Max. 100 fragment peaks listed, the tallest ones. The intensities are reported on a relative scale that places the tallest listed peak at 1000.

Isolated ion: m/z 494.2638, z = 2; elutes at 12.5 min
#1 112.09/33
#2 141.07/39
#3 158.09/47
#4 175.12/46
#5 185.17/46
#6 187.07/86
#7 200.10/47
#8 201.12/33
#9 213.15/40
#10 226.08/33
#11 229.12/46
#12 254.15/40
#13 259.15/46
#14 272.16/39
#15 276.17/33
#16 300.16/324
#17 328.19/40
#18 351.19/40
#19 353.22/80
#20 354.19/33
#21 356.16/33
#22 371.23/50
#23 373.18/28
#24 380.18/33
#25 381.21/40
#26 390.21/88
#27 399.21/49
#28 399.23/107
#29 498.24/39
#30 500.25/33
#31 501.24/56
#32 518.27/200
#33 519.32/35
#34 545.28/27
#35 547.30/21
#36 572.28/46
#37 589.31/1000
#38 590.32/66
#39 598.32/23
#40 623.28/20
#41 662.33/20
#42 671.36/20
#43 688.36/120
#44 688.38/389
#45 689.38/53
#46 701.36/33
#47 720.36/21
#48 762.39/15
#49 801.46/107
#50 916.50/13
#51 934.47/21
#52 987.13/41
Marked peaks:
- R-NH3 immonium, 112.09
- y1-NH3, 158.09
- y1, 175.12
- b2, 187.07
- int. AQ, 200.10
- int. DL, 229.12
- y2-NH3, 259.15
- a3, 272.16
- y2, 276.17
- b3, 300.16
- int. DLV, 328.19
- a4, 371.23
- y3-NH3, 373.18
- b4-H2O, 381.21
- y3, 390.21
- b4, 399.23
- y4-H2O, 500.25
- y4-NH3, 501.24
- y4, 518.27
- y5-NH3, 572.28
- y5, 589.31
- y5 iso1, 590.32
- b6, 598.32
- y6-NH3, 671.36
- y6, 688.38
- y6 iso1, 689.38
- y7, 801.46
- y8, 916.50
Assignment: ADLVAQNTR (99%)
Formula: C40H70N14O15
Calculated mass: 986.5145 Da
Error: -1.5 ppm
Bonds covered: 8 of 8
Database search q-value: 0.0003
Residues whose order the peaks leave open: none

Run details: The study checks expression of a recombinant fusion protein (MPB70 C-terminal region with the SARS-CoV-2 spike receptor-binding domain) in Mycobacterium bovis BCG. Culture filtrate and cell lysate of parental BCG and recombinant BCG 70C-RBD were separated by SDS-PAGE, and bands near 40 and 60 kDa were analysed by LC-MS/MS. The sample: organism: Mycobacterium bovis BCG; medium: Sauton medium; extract: SDS-PAGE gel band, in-gel trypsin digest. Proteolytic enzyme: trypsin. Acquired on TripleTOF 5600.